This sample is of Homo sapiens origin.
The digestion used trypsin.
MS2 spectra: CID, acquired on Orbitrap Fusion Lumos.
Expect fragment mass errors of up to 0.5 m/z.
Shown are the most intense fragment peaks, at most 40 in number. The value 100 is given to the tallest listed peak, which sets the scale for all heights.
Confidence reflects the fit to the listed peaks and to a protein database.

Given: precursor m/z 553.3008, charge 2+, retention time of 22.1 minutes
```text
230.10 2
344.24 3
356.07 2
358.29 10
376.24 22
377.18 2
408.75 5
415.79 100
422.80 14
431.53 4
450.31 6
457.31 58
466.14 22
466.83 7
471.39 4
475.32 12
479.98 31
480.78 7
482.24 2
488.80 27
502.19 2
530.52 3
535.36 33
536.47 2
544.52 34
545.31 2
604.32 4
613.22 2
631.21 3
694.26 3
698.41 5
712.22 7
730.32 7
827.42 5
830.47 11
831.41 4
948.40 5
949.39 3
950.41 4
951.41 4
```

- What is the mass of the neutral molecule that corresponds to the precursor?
  1104.587 Da, calculated as (m/z − 1.00728) × 2.

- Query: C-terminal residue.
  Lysine, K.

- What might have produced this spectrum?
  #1 SSTPEEVK[TMT6plex]: 0.99

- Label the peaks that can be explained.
  376.24 -> y_1; 475.32 -> y_2; 604.32 -> y_3; 830.47 -> y_5; 415.79 -> y_5++; 466.14 -> y_6++; 502.19 -> b_5; 631.21 -> b_6; 730.32 -> b_7; 358.29 -> y_1-H2O; 457.31 -> y_2-H2O; 613.22 -> b_6-H2O; 712.22 -> b_7-H2O; 544.52 -> prec-H2O++; 377.18 -> y_1 M+1; 831.41 -> y_5 M+1

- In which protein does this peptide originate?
  Cofilin-1 (CFL1, P23528), residues 23 to 30.

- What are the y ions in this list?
  y1, y2, y3, y5 and y6.

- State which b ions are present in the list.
  b5, b6 and b7.

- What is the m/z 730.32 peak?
  The ion at m/z 730.32 is b_7, corresponding to the first 7 residues (SSTPEEV), charge 1+.